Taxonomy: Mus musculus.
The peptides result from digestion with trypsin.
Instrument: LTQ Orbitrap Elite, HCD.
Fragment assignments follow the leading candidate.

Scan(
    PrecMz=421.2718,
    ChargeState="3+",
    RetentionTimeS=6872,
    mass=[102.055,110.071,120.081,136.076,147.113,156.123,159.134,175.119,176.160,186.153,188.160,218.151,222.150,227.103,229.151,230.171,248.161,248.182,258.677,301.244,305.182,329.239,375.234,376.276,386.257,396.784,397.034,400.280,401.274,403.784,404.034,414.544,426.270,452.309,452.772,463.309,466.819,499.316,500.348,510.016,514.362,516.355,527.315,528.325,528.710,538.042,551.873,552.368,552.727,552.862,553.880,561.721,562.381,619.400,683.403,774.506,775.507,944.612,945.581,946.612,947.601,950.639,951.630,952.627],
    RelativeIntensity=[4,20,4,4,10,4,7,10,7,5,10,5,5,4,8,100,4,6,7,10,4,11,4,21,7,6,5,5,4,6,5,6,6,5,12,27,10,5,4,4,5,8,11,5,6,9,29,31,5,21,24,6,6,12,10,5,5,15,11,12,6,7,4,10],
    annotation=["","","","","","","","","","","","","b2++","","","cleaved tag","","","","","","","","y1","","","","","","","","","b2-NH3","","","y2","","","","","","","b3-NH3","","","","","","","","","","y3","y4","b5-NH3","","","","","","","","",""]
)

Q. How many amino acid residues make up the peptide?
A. It contains 8 residues.

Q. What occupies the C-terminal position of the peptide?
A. It is lysine (K).

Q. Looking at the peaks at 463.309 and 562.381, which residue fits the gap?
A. Subtraction gives 99.072, which matches the residue mass of valine (V) (99.068).

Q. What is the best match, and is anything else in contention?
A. {"(tmt)-GRTVGVSK(tmt)": "confident"}

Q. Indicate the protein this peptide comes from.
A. Small ribosomal subunit protein uS13 (Rps18, P62270), residues 143 to 150.

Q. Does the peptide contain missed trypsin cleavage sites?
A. Yes; the enzyme missed 1, after R2.

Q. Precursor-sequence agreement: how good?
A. Referenced to the computed m/z of 421.2713, the error is +1.3 ppm.

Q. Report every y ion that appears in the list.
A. y1, y2, y3 and y4.